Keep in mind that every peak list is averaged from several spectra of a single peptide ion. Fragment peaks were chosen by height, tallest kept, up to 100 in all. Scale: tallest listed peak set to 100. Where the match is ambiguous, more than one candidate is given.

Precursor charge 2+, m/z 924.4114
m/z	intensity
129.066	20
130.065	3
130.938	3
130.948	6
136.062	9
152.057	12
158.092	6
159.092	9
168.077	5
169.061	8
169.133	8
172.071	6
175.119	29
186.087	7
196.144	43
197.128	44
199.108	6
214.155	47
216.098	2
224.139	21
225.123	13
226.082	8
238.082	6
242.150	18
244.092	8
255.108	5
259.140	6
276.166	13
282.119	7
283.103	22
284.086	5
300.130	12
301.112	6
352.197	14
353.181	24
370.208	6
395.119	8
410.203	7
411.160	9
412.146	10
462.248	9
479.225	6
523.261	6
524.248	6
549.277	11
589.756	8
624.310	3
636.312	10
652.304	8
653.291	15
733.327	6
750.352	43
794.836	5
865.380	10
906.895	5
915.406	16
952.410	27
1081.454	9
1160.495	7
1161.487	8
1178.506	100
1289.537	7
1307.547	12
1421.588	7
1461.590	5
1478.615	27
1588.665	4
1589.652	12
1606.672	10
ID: QIQGNEPESDNSSWTR, probability 99%
Explained intensity: 74%; Residues whose order the peaks leave open: Q1-I2
Labelled peaks: y1 = 175.119; y2 = 276.166; y3 = 462.248; y4 = 549.277; y5 = 636.312; y6 = 750.352; y7 = 865.380; y8 = 952.410; y9 = 1081.454; y10 = 1178.506; y10²⁺ = 589.756; y11 = 1307.547; y12 = 1421.588; y13 = 1478.615; y14 = 1606.672; b2 = 242.150; b3 = 370.208; y1-NH3 = 158.092; y2-NH3 = 259.140; y6-NH3 = 733.327; y10-H2O = 1160.495; y10-NH3 = 1161.487; y11-H2O = 1289.537; y13-NH3 = 1461.590; y14-H2O = 1588.665; y14-NH3 = 1589.652; y14-H2O²⁺ = 794.836; b2-H2O = 224.139; b2-NH3 = 225.123; b3-H2O = 352.197; b3-NH3 = 353.181; b4-NH3 = 410.203; b5-H2O = 523.261; b5-NH3 = 524.248; b6-H2O = 652.304; b6-NH3 = 653.291; a2 = 214.155; prec-H2O²⁺ = 915.406; internal-GN = 172.071; internal-QG = 186.087; internal-NE-CO = 216.098; internal-NE-H2O = 226.082; internal-NE = 244.092; internal-GNE-H2O = 283.103; internal-QGN = 300.130; internal-GNE = 301.112; immonium W = 159.092

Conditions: Derived from Escherichia coli. Ion dissociation was performed by HCD.